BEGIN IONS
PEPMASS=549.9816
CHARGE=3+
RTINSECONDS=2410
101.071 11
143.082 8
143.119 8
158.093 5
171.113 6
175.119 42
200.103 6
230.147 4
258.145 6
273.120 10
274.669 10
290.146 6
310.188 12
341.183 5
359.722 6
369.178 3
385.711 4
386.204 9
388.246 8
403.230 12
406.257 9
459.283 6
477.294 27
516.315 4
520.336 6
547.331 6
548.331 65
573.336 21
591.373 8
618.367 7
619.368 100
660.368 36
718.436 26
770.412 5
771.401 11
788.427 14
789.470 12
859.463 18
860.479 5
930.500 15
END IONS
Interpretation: [+304.2054]-TAAAVAAQSGILDR, 99%
Calculated mass: 1646.9258 Da
Intensity explained: 89%
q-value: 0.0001
Precursor neutral mass: 1646.923 Da
Order taken from the database: none
Peak labels:
y1	175.119
y2	290.146
y3	403.230
y4	516.315
y5	573.336
y6	660.368
y7	788.427
y8	859.463
y9	930.500
b1	406.257
b2	477.294
b3	548.331
b4	619.368
b5	718.436
b6	789.470
y1-NH3	158.093
y2-NH3	273.120
y3-NH3	386.204
y7-H2O	770.412
y7-NH3	771.401
y7-H2O(2+)	385.711
b2-H2O	459.283
a3	520.336
a4	591.373
internal AA	143.082
internal AV-CO	143.119
internal AV	171.113
internal AQ	200.103
internal SGI	258.145
imm. Q	101.071

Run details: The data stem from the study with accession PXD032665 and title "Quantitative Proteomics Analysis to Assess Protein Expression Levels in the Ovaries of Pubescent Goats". The sample comes from Capra hircus. The sample: strain: Anhui white goat; material: ovary; itraq mix: prepubertal and pubertal ovaries. Protein digestion was performed with trypsin. The instrument was Q Exactive HF.